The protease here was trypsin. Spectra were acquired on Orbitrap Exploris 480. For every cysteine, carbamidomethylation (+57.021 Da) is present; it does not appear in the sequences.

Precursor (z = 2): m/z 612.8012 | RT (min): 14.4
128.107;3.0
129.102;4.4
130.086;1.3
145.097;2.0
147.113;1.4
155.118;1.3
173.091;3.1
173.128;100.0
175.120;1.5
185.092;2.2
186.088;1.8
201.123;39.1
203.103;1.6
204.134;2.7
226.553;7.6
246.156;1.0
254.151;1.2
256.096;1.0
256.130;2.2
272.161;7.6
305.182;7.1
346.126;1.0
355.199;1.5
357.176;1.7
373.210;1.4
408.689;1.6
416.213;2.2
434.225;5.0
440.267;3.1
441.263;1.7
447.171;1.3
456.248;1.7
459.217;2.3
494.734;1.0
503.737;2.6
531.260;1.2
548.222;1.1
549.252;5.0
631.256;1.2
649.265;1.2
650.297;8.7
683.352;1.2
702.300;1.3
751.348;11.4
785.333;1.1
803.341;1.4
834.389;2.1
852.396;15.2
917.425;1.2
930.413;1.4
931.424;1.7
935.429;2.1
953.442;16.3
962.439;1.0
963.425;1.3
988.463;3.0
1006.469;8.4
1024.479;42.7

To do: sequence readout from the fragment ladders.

For the precursor at m/z 612.8012 in charge state 2+, the neutral mass is 1223.588 Da.

Reading the y ions from the C-terminus, with water plus a proton (19.018) as the start:
y1 147.113: +128.095 = K
y2 204.134: +57.021 = G
y3 305.182: +101.048 = T
y4 434.225: +129.043 = E
y5 549.252: +115.027 = D
y6 650.297: +101.045 = T
y7 751.348: +101.051 = T
y8 852.396: +101.048 = T
y9 953.442: +101.046 = T
y10 1024.479: +71.037 = A
Taking the last y ion from MH+ leaves 200.12 = possibly L/I + S, or T + V (order not shown)

Start at 1.007 (a proton) and follow the b series from the N-terminus:
b2 201.123: +200.116 = possibly L/I + S, or T + V (order not shown)
b3 272.161: +71.038 = A
b4 373.210: +101.049 = T

Reading, N- to C-terminus: [200.116 Da]ATTTTDETGK (unresolved stretches are given as masses).

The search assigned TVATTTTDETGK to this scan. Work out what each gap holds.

TV weighs 200.116, for the gap of 200.116.
The whole peptide comes to 1223.588 Da, against 1223.588 measured.

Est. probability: 0.99
Peak assignments: 129.102: y1-H2O | 130.086: y1-NH3 | 145.097: internal-AT-CO | 147.113: y1 | 173.091: internal-AT | 173.128: a2 | 185.092: internal-TT-H2O | 201.123: b2 | 203.103: internal-TT | 204.134: y2 | 254.151: b3-H2O | 272.161: b3 | 305.182: y3 | 346.126: internal-TDE | 355.199: b4-H2O | 373.210: b4 | 416.213: y4-H2O | 434.225: y4 | 447.171: internal-TTDE | 456.248: b5-H2O | 503.737: y10-H2O²⁺ | 549.252: y5 | 650.297: y6 | 751.348: y7 | 834.389: y8-H2O | 852.396: y8 | 935.429: y9-H2O | 953.442: y9 | 1006.469: y10-H2O | 1024.479: y10